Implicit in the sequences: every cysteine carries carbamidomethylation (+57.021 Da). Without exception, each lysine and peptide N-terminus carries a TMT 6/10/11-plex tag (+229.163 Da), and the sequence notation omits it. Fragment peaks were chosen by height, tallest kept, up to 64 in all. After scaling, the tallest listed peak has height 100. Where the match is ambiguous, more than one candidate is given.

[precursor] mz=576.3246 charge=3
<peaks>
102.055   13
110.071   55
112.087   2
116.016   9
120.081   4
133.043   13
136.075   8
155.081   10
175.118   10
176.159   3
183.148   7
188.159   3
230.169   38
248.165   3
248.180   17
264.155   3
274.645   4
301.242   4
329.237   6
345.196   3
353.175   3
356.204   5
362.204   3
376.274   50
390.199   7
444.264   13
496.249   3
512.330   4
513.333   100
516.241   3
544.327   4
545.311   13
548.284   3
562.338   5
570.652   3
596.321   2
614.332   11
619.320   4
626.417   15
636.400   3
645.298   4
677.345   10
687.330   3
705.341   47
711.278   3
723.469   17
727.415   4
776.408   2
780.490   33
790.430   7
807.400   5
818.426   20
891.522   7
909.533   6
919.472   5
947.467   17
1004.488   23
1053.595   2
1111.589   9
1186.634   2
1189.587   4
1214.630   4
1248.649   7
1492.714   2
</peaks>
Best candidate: VDTCIEGPLHK
Probability correct: 0.99
Not ruled out: none in contention
Share of listed intensity explained: 75%
Backbone bonds with an ion: 10 of 10
Protein: Folate receptor-like domain-containing protein (NEMVEDRAFT_v1g237742, A7REX3)
Protein positions: 14-24
Observed mass: 1725.952 Da
Cleavage: one end was not made by the enzyme
Order taken from the database: none
Interpreted peaks:
E immonium 102.055
H immonium 110.071
C(cam) immonium 133.043
internal-GP 155.081
whole tag 230.169
a(1) 301.242
b(1) 329.237
y(1) 376.274
b(2) 444.264
y(2) 513.333
b(3) 545.311
prec-NH3^3 570.652
y(3) 626.417
a(4) 677.345
b(4)-H2O 687.330
b(4) 705.341
y(4) 723.469
y(5) 780.490
a(5) 790.430
b(5) 818.426
y(6)-H2O 891.522
y(6) 909.533
a(6) 919.472
b(6) 947.467
b(7) 1004.488
a(9) 1186.634
b(9) 1214.630

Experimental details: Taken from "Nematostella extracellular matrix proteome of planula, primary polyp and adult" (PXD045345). Material from Nematostella vectensis was analysed. Conditions of this sample: material: decellularized mesoglea (extracellular matrix). The protein sample was treated with trypsin for digestion. The data come from Q Exactive.